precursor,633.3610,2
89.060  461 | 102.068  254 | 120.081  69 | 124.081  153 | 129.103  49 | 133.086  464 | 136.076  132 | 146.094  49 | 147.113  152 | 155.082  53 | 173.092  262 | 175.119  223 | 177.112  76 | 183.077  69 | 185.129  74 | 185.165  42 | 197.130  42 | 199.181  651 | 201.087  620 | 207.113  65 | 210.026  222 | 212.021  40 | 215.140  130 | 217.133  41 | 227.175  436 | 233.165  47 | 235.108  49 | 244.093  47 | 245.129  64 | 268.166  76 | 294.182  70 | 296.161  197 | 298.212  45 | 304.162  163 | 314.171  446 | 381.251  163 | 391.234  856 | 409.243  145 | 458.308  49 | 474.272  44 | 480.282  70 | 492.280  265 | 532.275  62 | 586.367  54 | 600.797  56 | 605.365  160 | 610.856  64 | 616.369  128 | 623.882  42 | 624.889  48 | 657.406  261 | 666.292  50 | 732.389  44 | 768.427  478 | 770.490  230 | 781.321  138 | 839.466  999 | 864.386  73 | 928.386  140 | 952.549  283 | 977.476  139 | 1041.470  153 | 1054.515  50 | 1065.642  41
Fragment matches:
ion	m/z
y1 +K	147.113
y2 +F	294.182
y3 +P	391.234
y4 +T	492.280
y5 +L	605.365
y6 +Y	768.427
y7 +A	839.466
y8 +I	952.549
y9 +L	1065.642
b2 +EA	201.087
b3 +L	314.171
y1-H2O	129.103
y4-H2O	474.272
b2-H2O	183.077
b3-H2O	296.161
b4-H2O	409.243
b5-H2O	480.282
a2	173.092
int AL	185.129
int LT-H2O	197.130
int LI-CO	199.181
int AY-CO	207.113
int LT	215.140
int PF-CO	217.133
int LI	227.175
int AY	235.108
int PF	245.129
int ALI	298.212
immonium F	120.081
immonium Y	136.076
Candidate peptides:
1. EALIAYLTPFK 0.99
Chemical formula: C62H96N12O16 | Calculated monoisotopic mass: 1264.7067 Da | Mass error: +0.6 ppm | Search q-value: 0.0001 | From protein: Histidine--tRNA ligase (hisS, Q55653) | Location: 178-188 | Species: Synechocystis sp. | Neutral mass: 1264.707 Da
Probably co-isolated: EIAGDGTTTATIIAQALVR, 3+, precursor 634.35. Ions: y1 175.119, y4 458.308, y5 586.367, y6 657.406, y7 770.490

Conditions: Source organism: Synechocystis sp. PCC 6803 substr. GT-I. Proteins were subjected to digestion with trypsin. The instrument in this experiment was Q Exactive HF; ions were fragmented by HCD.